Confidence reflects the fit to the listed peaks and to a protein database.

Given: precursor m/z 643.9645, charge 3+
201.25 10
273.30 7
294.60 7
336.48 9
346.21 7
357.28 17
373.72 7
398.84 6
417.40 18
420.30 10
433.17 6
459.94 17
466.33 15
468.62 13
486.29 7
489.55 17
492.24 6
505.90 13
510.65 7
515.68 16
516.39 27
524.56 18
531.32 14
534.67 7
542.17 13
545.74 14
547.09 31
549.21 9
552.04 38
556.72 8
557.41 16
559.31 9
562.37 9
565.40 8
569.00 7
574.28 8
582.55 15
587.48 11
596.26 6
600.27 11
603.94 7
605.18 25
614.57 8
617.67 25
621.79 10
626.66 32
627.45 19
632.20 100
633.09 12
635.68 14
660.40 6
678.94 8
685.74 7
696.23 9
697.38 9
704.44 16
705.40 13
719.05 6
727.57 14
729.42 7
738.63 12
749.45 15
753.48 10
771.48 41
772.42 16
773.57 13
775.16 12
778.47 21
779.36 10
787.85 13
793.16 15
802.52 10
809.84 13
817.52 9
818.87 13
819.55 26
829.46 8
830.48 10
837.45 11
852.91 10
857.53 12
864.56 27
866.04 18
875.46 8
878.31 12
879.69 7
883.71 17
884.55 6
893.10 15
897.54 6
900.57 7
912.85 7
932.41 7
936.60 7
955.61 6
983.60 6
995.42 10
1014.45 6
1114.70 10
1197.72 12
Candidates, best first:
1) DGTTFSLDGTADNNNLFK, 0.99
Calculated mass: 1928.8752 Da
Explained intensity: 11%
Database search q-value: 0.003
Precursor neutral mass: 1928.872 Da
Order taken from the database: D1-G2, F5-D8, G9-T10, N13-L16, F17-K18
Fragment matches: 547.09 [y10++] | 749.45 [y6] | 753.48 [b15-H2O++] | 778.47 [y14++] | 818.87 [b16++] | 837.45 [b8] | 864.56 [y7] | 879.69 [y16++] | 995.42 [b10]

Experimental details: Organisms in this study: Bathymodiolus thermophilus and Bathymodiolus azoricus. The sample: material: gill tissue. Digestion: trypsin. MS2 resolution: low (0.5 m/z tolerance).